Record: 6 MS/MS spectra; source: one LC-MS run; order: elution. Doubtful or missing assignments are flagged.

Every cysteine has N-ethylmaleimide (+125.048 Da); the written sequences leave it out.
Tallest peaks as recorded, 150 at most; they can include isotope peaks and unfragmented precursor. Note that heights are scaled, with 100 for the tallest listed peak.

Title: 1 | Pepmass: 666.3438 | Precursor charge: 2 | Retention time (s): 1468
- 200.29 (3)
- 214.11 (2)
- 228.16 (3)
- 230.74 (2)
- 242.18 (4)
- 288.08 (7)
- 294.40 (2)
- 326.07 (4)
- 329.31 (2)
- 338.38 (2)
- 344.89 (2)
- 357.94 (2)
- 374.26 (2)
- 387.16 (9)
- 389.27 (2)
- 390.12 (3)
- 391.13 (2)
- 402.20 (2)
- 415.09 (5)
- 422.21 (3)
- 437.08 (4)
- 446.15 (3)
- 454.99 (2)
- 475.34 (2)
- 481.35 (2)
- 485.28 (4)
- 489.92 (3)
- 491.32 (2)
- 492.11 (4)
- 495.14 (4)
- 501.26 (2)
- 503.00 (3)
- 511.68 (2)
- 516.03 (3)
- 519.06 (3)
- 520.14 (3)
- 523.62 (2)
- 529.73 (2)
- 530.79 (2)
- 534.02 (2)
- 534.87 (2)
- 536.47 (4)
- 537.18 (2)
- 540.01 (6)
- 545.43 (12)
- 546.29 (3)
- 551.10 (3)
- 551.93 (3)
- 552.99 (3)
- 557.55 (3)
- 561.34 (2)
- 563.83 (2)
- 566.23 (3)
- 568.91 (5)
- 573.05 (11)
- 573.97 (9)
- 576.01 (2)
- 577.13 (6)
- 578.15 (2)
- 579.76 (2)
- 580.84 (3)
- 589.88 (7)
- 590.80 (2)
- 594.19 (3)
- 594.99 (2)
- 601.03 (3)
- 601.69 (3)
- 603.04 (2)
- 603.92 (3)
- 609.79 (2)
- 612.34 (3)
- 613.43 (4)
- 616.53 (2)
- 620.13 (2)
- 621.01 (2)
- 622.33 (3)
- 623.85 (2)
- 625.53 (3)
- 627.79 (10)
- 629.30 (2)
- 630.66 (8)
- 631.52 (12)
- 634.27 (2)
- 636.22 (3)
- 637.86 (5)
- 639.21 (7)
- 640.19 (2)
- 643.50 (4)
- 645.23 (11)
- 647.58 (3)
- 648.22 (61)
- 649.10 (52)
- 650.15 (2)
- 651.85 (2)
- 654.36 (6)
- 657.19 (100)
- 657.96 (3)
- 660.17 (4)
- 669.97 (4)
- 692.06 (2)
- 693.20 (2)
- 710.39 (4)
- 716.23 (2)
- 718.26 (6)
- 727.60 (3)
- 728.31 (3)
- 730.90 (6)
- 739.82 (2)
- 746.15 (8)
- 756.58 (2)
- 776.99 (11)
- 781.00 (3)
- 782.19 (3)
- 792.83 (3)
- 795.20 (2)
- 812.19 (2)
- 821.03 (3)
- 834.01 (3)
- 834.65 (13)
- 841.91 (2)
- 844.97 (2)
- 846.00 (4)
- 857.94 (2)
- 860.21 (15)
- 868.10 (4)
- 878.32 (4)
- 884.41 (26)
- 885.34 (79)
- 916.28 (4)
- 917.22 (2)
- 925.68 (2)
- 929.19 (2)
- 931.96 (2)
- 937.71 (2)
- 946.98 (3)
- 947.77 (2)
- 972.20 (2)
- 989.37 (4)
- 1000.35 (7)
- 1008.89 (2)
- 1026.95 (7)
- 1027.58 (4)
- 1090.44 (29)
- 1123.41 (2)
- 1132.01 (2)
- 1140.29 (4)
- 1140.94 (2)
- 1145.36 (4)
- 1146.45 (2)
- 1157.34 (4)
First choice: QITENTEEVIR
Est. probability: 0.95
Next best: none found
Formula: C55H94N16O22; Residues whose order the peaks leave open: Q1-I2, N5-T6, I10-R11
Fragment matches:
657.19 → precursor-18^2+
1090.44 → y9
860.21 → y7
645.23 → y5
387.16 → y3
288.08 → y2
989.37 → y8
326.07 → b3-17
728.31 → y6-18
214.11 → a2

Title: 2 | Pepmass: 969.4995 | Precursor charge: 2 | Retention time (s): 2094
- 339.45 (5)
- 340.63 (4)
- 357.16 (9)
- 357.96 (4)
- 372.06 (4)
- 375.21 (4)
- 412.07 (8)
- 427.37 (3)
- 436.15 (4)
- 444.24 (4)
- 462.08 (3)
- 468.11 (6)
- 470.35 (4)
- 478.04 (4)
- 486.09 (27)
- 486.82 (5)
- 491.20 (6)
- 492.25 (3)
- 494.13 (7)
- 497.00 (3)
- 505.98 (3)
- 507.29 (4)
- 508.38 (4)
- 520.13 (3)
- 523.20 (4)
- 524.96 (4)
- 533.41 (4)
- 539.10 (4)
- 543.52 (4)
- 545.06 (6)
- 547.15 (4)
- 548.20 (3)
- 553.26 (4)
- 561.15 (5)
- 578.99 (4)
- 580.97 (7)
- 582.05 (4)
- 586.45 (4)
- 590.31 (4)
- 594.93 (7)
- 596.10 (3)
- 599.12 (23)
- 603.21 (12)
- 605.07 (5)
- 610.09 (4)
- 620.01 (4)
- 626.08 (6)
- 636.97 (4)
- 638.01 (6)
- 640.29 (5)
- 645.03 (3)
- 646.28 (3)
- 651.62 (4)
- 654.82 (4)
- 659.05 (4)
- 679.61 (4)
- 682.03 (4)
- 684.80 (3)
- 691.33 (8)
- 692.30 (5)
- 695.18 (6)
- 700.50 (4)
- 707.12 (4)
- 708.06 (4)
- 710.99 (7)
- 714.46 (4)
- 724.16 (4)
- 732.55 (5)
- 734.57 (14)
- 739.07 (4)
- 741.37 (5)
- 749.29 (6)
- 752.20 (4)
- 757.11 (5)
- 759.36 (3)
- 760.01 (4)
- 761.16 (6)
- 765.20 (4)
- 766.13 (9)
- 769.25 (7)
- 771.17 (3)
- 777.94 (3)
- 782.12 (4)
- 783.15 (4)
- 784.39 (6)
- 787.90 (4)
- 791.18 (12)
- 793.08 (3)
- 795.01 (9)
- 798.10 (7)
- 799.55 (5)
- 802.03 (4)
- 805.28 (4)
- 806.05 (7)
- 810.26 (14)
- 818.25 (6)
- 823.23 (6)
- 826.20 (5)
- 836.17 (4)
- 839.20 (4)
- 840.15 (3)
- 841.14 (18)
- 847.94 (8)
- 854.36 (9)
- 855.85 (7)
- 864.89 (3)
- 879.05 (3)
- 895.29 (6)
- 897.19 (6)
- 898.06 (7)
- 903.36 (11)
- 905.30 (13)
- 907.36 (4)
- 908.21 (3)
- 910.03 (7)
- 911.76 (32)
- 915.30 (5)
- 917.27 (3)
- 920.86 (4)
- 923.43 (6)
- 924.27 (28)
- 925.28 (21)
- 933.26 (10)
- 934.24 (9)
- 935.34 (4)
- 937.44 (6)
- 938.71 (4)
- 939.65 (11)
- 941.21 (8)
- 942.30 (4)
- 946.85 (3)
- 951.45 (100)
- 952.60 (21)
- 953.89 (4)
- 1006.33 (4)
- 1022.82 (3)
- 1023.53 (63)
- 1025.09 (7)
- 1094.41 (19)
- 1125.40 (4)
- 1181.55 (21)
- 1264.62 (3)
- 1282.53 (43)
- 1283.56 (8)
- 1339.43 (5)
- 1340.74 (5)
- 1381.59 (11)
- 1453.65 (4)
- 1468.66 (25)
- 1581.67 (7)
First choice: DQIISVTSAPQSGYSTRK
Est. probability: 0.99
Next best: none found
Formula: C82H136N24O30; Residues whose order the peaks leave open: Q2-I3, P10-Y14, S15-K18
Fragment matches:
1023.53 → y9
1282.53 → y12
911.76 → y17^2+
1468.66 → y14
1181.55 → y11
1094.41 → y10
1381.59 → y13
357.16 → b3
1283.56 → y12 isotope
1581.67 → y15
491.20 → y4

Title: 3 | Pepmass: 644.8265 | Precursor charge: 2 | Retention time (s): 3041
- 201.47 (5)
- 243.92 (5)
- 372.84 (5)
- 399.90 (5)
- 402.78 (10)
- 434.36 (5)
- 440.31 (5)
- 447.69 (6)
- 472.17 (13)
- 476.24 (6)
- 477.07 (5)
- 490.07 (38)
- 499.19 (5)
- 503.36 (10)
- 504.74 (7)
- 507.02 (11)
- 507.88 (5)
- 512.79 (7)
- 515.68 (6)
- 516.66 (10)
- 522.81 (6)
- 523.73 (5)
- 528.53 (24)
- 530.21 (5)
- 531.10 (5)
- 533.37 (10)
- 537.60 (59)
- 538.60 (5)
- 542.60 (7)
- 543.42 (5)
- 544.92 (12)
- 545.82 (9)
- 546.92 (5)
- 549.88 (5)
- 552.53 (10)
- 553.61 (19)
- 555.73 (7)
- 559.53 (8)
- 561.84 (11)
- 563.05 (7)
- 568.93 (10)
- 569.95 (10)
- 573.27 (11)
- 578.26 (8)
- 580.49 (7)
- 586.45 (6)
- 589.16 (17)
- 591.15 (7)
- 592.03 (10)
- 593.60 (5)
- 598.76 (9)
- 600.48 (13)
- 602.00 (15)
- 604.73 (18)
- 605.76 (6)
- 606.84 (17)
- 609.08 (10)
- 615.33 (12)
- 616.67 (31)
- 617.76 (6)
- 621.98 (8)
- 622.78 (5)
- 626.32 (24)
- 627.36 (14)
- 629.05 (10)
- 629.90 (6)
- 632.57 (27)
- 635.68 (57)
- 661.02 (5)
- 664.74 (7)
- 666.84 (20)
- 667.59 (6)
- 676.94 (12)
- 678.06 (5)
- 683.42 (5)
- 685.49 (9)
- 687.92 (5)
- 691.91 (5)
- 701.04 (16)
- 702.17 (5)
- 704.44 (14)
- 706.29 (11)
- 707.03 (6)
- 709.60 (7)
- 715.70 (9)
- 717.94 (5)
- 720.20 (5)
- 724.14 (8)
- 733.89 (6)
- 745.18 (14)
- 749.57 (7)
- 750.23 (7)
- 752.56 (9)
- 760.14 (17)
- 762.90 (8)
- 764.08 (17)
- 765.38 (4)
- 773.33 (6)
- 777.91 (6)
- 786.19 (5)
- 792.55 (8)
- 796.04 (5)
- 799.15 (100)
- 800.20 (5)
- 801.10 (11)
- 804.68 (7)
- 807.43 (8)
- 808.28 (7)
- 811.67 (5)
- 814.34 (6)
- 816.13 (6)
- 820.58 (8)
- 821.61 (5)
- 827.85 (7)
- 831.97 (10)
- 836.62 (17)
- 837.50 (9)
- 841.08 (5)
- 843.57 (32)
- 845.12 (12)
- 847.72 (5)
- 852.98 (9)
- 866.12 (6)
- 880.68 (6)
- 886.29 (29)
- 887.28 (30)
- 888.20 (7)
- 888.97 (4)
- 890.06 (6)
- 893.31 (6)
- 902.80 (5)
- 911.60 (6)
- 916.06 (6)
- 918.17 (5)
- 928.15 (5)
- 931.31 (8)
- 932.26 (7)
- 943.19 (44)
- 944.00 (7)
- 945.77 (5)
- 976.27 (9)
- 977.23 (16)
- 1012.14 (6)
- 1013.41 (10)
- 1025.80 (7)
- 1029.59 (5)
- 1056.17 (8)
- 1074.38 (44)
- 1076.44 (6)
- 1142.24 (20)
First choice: VDMGSPILEAEK
Est. probability: 0.75
Next best: none found
Fragment matches:
799.15 → y7
537.60 → y10^2+
635.68 → precursor-18^2+
1074.38 → y10
943.19 → y9
490.07 → b5
886.29 → y8
1142.24 → b11
589.16 → y5
1013.41 → b10
944.00 → y9 isotope
800.20 → y7 isotope

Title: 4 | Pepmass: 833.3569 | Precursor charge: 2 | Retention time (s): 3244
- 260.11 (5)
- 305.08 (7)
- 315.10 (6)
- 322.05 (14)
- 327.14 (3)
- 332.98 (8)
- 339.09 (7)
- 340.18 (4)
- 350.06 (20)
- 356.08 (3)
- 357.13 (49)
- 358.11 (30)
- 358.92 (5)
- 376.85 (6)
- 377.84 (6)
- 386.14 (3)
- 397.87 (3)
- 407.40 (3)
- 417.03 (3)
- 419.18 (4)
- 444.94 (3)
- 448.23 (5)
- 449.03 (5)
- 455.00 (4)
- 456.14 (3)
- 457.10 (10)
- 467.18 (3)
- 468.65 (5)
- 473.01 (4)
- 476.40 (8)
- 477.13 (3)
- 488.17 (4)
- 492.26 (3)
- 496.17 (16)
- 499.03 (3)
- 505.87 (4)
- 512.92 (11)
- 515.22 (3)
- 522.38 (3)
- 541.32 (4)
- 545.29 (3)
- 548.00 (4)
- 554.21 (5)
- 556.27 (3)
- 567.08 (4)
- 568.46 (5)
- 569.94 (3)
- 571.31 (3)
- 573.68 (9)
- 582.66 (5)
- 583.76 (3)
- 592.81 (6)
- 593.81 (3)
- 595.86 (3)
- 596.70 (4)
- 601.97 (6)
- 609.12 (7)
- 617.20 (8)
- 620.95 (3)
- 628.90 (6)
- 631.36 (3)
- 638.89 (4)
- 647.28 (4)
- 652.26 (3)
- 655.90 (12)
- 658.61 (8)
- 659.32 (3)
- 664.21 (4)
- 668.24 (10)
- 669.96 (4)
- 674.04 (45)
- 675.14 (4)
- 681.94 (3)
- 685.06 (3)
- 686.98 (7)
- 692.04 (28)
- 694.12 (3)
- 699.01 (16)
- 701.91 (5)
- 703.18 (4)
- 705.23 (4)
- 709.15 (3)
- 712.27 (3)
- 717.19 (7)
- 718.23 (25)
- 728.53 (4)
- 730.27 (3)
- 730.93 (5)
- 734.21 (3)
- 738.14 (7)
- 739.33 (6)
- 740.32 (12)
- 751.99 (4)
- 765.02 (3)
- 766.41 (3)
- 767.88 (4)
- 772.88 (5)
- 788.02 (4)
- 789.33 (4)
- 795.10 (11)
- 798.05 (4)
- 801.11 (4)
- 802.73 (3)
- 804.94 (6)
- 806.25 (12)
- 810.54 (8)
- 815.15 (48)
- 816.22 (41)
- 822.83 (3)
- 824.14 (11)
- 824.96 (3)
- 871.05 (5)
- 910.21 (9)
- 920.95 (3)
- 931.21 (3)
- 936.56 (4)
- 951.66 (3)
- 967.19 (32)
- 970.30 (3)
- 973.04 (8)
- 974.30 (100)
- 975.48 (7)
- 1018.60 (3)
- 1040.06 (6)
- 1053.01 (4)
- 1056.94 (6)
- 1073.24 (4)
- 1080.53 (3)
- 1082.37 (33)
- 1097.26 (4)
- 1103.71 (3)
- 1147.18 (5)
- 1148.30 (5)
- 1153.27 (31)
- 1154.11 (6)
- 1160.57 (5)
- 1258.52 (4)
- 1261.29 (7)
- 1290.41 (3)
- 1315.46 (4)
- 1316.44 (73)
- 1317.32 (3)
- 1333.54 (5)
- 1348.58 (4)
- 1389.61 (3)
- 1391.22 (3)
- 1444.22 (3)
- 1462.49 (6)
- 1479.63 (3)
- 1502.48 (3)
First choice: no confident match

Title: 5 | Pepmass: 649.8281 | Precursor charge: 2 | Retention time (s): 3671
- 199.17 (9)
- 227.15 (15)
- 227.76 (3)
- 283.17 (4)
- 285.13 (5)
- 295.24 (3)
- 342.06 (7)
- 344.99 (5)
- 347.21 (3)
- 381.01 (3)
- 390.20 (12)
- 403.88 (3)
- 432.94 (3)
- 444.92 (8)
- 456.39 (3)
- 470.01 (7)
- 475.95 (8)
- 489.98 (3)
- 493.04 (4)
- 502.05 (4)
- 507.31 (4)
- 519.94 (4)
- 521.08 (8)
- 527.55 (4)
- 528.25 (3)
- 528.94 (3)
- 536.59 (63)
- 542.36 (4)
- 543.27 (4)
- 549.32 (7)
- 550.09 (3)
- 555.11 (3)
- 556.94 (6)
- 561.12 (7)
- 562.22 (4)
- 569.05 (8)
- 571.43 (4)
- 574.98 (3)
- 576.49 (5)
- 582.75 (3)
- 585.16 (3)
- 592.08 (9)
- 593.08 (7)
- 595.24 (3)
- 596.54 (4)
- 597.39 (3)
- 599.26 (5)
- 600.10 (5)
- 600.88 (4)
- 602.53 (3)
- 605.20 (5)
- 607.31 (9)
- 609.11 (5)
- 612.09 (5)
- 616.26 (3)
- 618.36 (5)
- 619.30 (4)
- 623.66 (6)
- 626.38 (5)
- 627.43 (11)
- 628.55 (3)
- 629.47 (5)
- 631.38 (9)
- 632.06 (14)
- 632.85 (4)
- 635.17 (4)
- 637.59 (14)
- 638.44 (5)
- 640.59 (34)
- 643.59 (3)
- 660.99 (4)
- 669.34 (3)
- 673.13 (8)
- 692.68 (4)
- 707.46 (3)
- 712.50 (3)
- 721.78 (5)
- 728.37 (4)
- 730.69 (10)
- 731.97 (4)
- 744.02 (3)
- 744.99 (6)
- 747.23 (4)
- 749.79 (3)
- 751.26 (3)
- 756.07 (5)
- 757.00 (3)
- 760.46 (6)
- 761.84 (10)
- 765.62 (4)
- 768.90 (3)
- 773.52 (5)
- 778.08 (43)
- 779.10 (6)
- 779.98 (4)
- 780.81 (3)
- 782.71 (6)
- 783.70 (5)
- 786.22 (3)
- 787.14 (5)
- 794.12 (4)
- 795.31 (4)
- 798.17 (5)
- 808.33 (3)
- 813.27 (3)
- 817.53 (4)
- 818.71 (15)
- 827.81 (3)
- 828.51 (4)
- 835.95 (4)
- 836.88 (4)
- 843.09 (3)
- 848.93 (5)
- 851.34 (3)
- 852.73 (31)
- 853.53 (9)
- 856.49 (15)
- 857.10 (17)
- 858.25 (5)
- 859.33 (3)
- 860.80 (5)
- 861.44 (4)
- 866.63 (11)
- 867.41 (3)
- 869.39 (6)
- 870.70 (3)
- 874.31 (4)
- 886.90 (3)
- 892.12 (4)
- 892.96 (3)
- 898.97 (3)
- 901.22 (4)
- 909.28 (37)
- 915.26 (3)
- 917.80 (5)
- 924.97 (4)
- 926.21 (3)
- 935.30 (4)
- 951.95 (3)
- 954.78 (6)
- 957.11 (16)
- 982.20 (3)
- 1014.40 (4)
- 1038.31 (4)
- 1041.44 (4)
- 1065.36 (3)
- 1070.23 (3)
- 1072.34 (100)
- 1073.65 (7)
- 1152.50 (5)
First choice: LIYMGNMELSK
Est. probability: 0.95
Next best: none found
Formula: C57H95N13O17S2; Residues whose order the peaks leave open: G5-N6, M7-E8
Fragment matches:
1072.34 → y9
536.59 → y9^2+
778.08 → y7
909.28 → y8
640.59 → precursor-18^2+
227.15 → b2
390.20 → b3
607.31 → y5
199.17 → a2
521.08 → b4
779.10 → y7 isotope
1152.50 → b10
935.30 → b8-17
1065.36 → b9
347.21 → y3

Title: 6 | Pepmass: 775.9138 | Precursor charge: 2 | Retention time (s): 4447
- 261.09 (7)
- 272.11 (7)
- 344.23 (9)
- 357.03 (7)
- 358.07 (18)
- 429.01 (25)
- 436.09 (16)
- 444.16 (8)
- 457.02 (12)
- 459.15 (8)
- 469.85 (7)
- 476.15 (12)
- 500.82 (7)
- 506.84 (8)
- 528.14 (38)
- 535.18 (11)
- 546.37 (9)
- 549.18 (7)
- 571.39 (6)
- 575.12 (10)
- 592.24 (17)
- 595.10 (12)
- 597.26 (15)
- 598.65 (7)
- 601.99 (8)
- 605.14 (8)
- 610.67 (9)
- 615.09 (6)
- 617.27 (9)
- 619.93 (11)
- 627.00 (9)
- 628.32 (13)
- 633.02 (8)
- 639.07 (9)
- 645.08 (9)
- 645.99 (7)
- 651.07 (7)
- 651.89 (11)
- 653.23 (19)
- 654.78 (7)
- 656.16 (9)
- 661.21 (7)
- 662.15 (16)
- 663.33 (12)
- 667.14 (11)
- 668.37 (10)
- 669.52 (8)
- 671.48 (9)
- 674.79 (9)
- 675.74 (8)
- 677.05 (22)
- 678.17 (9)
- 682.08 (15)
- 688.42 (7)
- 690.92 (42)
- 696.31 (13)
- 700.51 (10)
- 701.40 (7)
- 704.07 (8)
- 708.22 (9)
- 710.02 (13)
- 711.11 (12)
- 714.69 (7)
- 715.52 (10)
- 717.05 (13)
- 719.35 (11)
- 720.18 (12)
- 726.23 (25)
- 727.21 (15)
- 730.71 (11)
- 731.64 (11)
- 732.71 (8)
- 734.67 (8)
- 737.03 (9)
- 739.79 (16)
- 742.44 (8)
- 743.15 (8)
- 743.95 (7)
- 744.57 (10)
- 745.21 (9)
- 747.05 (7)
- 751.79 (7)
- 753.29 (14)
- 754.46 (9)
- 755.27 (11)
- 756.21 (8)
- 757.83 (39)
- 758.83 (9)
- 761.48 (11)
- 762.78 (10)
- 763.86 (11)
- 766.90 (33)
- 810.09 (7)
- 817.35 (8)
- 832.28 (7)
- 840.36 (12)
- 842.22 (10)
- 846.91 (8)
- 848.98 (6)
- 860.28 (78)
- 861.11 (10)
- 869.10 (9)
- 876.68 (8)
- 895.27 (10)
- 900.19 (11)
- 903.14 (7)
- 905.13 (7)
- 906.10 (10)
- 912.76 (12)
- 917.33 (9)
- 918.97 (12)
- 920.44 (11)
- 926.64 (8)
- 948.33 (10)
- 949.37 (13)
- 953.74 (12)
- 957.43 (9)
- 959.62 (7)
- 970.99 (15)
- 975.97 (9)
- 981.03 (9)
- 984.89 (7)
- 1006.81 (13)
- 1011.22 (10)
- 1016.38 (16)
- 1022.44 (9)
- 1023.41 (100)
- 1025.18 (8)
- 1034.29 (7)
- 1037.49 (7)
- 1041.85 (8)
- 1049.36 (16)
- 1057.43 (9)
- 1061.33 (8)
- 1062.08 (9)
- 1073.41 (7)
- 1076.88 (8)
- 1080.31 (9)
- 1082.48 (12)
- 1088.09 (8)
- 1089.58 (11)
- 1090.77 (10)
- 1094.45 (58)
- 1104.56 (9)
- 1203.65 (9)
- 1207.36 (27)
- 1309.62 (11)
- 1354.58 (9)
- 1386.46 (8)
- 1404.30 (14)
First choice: VPFLAYSPSLQGSGK
Est. probability: 0.98
Next best: none found
Formula: C72H111N17O21; Residues whose order the peaks leave open: V1-P2, S7-L10, Q11-K15
Fragment matches:
1023.41 → y10
860.28 → y9
1094.45 → y11
690.92 → b6
528.14 → b5
766.90 → precursor-18^2+
1207.36 → y12
476.15 → y5
457.02 → b4
861.11 → y9 isotope
1057.43 → b10-18
1354.58 → y13
344.23 → b3
1386.46 → b14-18
459.15 → y5-17

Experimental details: The peptides come from proteins digested with trypsin. Spectra from Orbitrap Fusion Lumos, fragmentation method CID. The fragment scans are low resolution (about ±0.5 m/z).